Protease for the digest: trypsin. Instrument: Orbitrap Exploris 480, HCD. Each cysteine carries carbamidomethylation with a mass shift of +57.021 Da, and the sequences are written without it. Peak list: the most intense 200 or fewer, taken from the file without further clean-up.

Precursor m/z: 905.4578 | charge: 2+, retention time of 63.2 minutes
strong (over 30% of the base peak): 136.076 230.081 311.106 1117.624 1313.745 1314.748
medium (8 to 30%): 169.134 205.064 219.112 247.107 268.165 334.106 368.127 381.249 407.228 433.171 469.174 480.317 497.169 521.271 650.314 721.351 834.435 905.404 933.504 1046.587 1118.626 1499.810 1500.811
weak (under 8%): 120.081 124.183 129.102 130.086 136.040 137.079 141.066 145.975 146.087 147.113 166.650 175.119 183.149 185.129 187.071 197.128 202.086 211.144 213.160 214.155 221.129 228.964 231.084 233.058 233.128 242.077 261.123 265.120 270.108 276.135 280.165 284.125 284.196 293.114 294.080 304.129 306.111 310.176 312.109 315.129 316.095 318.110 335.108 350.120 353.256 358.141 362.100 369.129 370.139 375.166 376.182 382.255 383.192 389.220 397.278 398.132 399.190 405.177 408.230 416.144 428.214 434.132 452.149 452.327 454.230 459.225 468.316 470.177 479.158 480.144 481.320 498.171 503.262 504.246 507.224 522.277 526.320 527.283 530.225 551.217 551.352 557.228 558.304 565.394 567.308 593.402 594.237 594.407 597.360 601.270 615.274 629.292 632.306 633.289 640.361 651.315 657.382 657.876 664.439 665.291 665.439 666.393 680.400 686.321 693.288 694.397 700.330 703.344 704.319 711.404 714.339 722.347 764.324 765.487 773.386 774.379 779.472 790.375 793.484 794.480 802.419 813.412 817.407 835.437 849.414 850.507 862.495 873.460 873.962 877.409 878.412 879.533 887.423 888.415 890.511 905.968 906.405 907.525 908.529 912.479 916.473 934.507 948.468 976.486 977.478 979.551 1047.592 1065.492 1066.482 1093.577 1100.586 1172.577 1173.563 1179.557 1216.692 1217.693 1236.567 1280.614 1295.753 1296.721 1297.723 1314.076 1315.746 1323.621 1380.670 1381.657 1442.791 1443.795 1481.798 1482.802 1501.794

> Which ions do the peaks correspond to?
147.113 = y1, 310.176 = y2, 407.228 = y3, 521.271 = y4, 650.314 = y5, 721.351 = y6, 834.435 = y7, 933.504 = y8, 1046.587 = y9, 1117.624 = y10, 1216.692 = y11, 1313.745 = y12, 657.382 = y12(2+), 1442.791 = y13, 1499.810 = y14, 311.106 = b2, 368.127 = b3, 497.169 = b4, 693.288 = b6, 764.324 = b7, 877.409 = b8, 976.486 = b9, 129.102 = y1-18, 130.086 = y1-17, 389.220 = y3-18, 503.262 = y4-18, 504.246 = y4-17, 632.306 = y5-18, 633.289 = y5-17, 703.344 = y6-18, 704.319 = y6-17, 817.407 = y7-17, 916.473 = y8-17, 1296.721 = y12-17, 1481.798 = y14-18, 247.107 = b2-64, 304.129 = b3-64, 350.120 = b3-18, 433.171 = b4-64, 479.158 = b4-18, 530.225 = b5-64, 629.292 = b6-64, 700.330 = b7-64, 813.412 = b8-64, 912.479 = b9-64, 469.174 = a4, 665.291 = a6, 849.414 = a8, 873.460 = precursor-64(2+), 169.134 = internal PV-28, 185.129 = internal AL, 197.128 = internal PV, 205.064 = internal M[Oxidation]G, 213.160 = internal LV, 233.128 = internal PY-28, 261.123 = internal PY, 268.165 = internal PVA, 284.125 = internal GEP, 284.196 = internal VAL, 315.129 = internal AEN, 316.095 = internal M[Oxidation]GE-18, 334.106 = internal M[Oxidation]GE, 375.166 = internal NPY, 381.249 = internal PVAL, 383.192 = internal GEPV, 397.278 = internal ALVL, 428.214 = internal LAEN, 480.317 = internal PVALV, 593.402 = internal PVALVL, 136.076 = imm. Y, 137.079 = imm. Y isotope, 312.109 = b2 isotope, 335.108 = internal M[Oxidation]GE isotope, 369.129 = b3 isotope, 382.255 = internal PVAL isotope, 408.230 = y3 isotope, 470.177 = a4 isotope, 481.320 = internal PVALV isotope, 498.171 = b4 isotope, 522.277 = y4 isotope, 594.407 = internal PVALVL isotope, 651.315 = y5 isotope, 722.347 = y6 isotope, 835.437 = y7 isotope, 873.962 = precursor-64(2+) isotope, 878.412 = b8 isotope, 934.507 = y8 isotope, 1047.592 = y9 isotope, 1118.626 = y10 isotope, 1217.693 = y11 isotope, 1297.723 = y12-17 isotope, 1314.748 = y12 isotope, 1315.746 = y12 2nd isotope, 1443.795 = y13 isotope, 1482.802 = y14-18 isotope, 1500.811 = y14 isotope

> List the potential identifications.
{"YM[Oxidation]GEPVALVLAENPYK": 0.99}
Probable co-eluting peptide: DAMITTIYEGANDIQR [z=2] - 175.119 = y1, 187.071 = b2, 318.110 = b3, 773.386 = y7, 1065.492 = y9, 1380.670 = y12